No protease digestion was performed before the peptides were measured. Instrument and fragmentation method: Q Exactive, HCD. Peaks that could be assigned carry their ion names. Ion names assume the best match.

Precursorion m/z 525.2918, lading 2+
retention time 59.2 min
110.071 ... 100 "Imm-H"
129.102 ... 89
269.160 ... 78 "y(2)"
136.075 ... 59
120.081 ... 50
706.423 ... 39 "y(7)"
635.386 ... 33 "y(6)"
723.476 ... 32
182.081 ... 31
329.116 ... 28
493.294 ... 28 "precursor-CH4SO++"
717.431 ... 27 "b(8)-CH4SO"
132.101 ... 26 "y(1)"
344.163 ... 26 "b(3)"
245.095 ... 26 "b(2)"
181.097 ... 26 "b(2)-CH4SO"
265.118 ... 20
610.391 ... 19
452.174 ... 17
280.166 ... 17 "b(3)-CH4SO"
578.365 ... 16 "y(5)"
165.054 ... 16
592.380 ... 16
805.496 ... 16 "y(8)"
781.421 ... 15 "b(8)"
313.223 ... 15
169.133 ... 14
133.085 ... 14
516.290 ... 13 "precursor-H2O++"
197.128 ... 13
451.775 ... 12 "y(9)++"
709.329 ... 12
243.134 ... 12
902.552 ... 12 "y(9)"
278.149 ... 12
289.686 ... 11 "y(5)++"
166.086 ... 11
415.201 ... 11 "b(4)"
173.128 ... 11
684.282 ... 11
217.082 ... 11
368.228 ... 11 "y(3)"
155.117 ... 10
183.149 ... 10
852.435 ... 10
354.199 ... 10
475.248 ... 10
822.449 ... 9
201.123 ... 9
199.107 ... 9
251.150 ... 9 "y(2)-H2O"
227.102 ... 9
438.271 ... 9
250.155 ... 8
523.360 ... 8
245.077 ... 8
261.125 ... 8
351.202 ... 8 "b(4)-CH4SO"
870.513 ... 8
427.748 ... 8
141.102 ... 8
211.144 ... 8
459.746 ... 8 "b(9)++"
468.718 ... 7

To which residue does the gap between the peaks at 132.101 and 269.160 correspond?
The peaks are 137.059 apart, matching histidine (H) with residue mass 137.059.

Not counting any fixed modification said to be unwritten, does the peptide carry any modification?
Yes - oxidation on M1.

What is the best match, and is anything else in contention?
M[Oxidation]PVAGPLVHL
Estimated confidence: 99%

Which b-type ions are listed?
b2, b3, b4, b8 and b9.